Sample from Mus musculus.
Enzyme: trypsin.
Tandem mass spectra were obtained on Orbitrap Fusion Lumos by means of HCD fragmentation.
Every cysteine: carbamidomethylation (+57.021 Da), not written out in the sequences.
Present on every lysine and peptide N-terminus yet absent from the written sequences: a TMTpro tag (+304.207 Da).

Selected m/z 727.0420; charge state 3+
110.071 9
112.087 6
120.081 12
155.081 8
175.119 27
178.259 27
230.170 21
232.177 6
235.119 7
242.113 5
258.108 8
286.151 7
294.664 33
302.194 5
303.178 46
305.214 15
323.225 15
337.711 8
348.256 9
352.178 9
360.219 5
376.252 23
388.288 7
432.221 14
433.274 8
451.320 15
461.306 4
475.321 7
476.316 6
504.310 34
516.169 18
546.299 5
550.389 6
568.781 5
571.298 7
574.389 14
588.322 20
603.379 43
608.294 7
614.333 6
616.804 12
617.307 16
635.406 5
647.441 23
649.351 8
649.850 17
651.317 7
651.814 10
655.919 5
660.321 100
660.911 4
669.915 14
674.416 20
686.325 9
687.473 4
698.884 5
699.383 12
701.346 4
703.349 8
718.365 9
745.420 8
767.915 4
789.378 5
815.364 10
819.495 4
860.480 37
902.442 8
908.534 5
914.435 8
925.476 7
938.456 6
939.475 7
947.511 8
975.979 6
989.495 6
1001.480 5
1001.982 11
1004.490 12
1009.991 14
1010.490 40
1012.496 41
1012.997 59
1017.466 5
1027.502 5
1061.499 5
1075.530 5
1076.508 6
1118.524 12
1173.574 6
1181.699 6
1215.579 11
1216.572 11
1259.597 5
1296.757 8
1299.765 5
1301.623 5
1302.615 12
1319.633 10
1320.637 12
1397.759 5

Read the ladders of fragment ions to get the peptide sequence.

Converting the precursor at m/z 727.0420 (3+) to neutral mass gives 2178.104 Da.

y ions read from the C-terminal end; the starting point is water plus a proton (19.018):
y1 175.119: +156.101 = R
y2 303.178: +128.059 = Q
y3 432.221: +129.043 = E
y4 588.322: +156.101 = R
y5 703.349: +115.027 = D
y(n) 1319.633: +616.284 = a gap (residues unknown)
MH+ minus the last y ion: 859.48 = a gap (residues unknown)

Starting from a proton (1.007), the b series reads from the N-terminus:
b1 376.252: +375.245 = A with the terminal +304.21
b2 433.274: +57.022 = G
b3 504.310: +71.036 = A
b4 603.379: +99.069 = V
b5 674.416: +71.037 = A
b(n) 860.480: +186.064 = a gap consistent with W, or A + D, or E + G
b(n) 947.511: +87.031 = S

From b 947.511, y 703.349 and the neutral mass: 529.26 = a gap (residues unknown)

Sequence with mass gaps: AGAVA[186.064 Da]S[529.26 Da]DREQR.

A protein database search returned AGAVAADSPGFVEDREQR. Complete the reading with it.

AD weighs 186.064, for the gap of 186.064.
PGFVE weighs 529.254, for the gap of 529.26.
Calculated mass 2178.099 Da; observed 2178.104 Da.

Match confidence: 99%
Identified fragments:
- 660.32: y11 2+
- 303.18: y2
- 603.38: b4
- 860.48: b7
- 504.31: b3
- 294.66: y4 2+
- 175.12: y1
- 376.25: b1
- 674.42: b5
- 588.32: y4
- 617.31: y10 2+ isotope
- 305.21: cleaved tag
- 432.22: y3
- 1302.62: y11-NH3
- 616.80: y10 2+
- 1118.52: y9-NH3
- 120.08: imm F
- 1320.64: y11 isotope
- 1216.57: y10-NH3 isotope
- 1215.58: y10-NH3
- 815.36: y6-NH3
- 1319.63: y11
- 651.81: y11-NH3 2+
- 352.18: y5 2+
- 686.33: y5-NH3
- 348.26: a1
- 155.08: PG internal
- 947.51: b8
- 703.35: y5
- 902.44: y17 2+
- 914.44: y7-NH3
- 258.11: EQ internal
- 433.27: b2
- 608.29: y10-NH3 2+
- 571.30: y4-NH3
- 286.15: y2-NH3
- 651.32: y11-H2O 2+
- 112.09: imm R-NH3
- 476.32: a3
- 1061.50: y8-NH3
- 242.11: SPG internal
- 1301.62: y11-H2O